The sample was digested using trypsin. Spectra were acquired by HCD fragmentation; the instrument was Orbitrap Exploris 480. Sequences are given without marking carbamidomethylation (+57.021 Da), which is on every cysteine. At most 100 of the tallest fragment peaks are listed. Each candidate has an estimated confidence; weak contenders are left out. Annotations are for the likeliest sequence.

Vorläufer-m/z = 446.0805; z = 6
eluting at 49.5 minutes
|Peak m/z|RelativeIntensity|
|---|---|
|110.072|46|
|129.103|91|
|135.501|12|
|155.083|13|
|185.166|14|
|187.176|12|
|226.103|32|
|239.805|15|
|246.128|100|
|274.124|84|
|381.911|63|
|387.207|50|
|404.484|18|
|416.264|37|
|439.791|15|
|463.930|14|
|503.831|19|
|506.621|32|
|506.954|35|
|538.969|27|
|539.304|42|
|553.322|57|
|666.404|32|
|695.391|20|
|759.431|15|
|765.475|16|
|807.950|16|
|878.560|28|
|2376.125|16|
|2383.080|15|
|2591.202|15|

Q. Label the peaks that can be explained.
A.
m/z 416.26: y3
m/z 553.32: y4
m/z 666.40: y5
m/z 765.48: y6
m/z 878.56: y7
m/z 503.83: y8++
m/z 381.91: y9+++
m/z 695.39: y11++
m/z 463.93: y11+++
m/z 759.43: y13++
m/z 506.62: y13+++
m/z 807.95: y14++
m/z 538.97: y14+++
m/z 274.12: b2
m/z 387.21: b3
m/z 246.13: a2
m/z 155.08: PG internal
m/z 110.07: Imm-H
m/z 506.95: y13+++ iso1
m/z 539.30: y14+++ iso1

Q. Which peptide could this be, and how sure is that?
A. CIIPNETKTPGAMDHKLVLHQLR (firm, 99%)